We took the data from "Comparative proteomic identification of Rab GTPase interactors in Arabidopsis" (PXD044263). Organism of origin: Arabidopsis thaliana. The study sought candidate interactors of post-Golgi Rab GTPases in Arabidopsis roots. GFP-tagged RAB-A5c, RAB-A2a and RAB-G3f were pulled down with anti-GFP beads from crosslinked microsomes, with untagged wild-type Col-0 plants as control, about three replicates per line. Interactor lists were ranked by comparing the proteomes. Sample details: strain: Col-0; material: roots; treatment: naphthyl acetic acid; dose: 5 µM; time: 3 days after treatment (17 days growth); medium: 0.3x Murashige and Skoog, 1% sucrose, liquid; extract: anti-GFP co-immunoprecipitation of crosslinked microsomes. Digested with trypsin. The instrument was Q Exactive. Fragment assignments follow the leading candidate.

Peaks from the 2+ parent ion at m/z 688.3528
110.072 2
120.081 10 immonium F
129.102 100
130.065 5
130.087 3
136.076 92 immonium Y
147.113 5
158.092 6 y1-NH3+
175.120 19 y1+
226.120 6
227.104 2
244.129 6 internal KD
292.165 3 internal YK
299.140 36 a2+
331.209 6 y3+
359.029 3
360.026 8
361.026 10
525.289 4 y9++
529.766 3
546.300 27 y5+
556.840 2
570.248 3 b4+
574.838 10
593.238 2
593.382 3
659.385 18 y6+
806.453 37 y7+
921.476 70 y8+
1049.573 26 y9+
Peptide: YYKDFLSQGVR (99%)
Mods: none | Chemical formula: C64H94N16O18 | Theoretical neutral mass: 1374.6932 Da | Error: -1.6 ppm | Share of listed intensity explained: 69% | Measured neutral mass: 1374.691 Da | Stretches of unproven order: S7-Q8, G9-V10